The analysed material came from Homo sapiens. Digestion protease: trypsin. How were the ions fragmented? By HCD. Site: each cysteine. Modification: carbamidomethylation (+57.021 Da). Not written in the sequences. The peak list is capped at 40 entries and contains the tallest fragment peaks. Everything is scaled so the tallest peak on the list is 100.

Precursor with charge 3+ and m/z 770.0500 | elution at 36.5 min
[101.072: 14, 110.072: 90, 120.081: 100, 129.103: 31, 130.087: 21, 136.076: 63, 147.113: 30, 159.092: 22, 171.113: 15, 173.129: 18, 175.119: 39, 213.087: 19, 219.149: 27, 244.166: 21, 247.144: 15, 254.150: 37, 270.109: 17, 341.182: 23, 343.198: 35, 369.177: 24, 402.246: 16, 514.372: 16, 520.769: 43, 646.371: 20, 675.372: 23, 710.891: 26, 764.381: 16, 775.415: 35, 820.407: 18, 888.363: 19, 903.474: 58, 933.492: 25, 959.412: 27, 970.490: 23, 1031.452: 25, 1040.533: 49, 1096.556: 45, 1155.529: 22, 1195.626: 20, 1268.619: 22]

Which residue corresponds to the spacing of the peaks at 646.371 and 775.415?
The separation is 129.044, consistent with glutamate (E) at residue mass 129.043.

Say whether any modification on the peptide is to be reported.
No, nothing to report.

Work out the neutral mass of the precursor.
The value is 2307.128 Da, the product of (m/z − 1.00728) and 3.

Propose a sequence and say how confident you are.
PDGVFQEDAPVIHQEMIGGLR
Probability: 99%

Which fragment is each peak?
immonium Q: 101.072
immonium H: 110.072
immonium F: 120.081
int IG: 171.113
y1: 175.119
b2: 213.087
int VF-CO: 219.149
int VF: 247.144
b3: 270.109
a4: 341.182
b4: 369.177
y4: 402.246
y9²⁺: 520.769
y6: 646.371
y12²⁺: 675.372
y13²⁺: 710.891
prec-NH3³⁺: 764.381
y7: 775.415
y8: 903.474
b9: 959.412
y17²⁺: 970.490
y9: 1040.533
b11: 1155.529
b12: 1268.619
Another precursor seems to contribute: ATVAVYLESLQDTK (2+), giving y1 147.113, b4 343.198, y7 820.407, y8 933.492, y9 1096.556, y10 1195.626